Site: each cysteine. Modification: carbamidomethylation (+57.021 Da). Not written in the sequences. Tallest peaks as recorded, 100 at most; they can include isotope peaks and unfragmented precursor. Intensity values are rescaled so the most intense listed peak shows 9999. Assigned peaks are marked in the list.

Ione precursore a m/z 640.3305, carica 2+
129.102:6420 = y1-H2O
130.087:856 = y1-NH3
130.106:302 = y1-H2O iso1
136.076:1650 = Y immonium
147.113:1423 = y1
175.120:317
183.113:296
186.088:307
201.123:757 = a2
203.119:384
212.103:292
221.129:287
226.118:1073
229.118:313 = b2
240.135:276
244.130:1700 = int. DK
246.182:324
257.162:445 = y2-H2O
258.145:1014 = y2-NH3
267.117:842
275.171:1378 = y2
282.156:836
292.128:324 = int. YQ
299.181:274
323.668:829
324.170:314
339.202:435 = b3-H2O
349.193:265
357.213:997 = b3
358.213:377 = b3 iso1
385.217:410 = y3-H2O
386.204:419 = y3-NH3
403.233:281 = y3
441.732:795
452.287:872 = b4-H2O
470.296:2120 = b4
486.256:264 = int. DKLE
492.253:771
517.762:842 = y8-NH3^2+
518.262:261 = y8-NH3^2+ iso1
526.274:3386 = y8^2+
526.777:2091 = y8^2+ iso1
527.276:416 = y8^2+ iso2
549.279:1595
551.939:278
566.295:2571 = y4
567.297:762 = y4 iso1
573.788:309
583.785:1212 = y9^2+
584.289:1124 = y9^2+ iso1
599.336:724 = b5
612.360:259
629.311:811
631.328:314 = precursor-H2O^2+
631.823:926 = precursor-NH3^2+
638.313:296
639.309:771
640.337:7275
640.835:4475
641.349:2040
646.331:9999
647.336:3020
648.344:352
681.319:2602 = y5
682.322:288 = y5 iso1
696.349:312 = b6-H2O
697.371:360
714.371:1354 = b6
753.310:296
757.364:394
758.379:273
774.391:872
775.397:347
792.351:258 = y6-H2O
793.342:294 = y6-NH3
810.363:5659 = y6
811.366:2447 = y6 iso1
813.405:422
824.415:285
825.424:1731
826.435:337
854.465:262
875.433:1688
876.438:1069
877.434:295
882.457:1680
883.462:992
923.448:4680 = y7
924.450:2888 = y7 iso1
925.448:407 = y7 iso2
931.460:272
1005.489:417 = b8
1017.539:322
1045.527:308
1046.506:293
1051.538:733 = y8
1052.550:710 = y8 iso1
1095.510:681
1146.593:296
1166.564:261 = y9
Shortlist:
1. LDKLEDYQQK	near certain, 99%
Modified residues: none
Elemental formula: C56H90N14O20
Calculated monoisotopic mass: 1278.6456 Da
From protein: Nuclear pore complex protein Nup160 (NUP160, Q12769)
Residues: 1413-1422
Observed mass: 1278.646 Da
Residues the ladder does not order: none

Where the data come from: Source organism: Homo sapiens. Fragmentation method: HCD.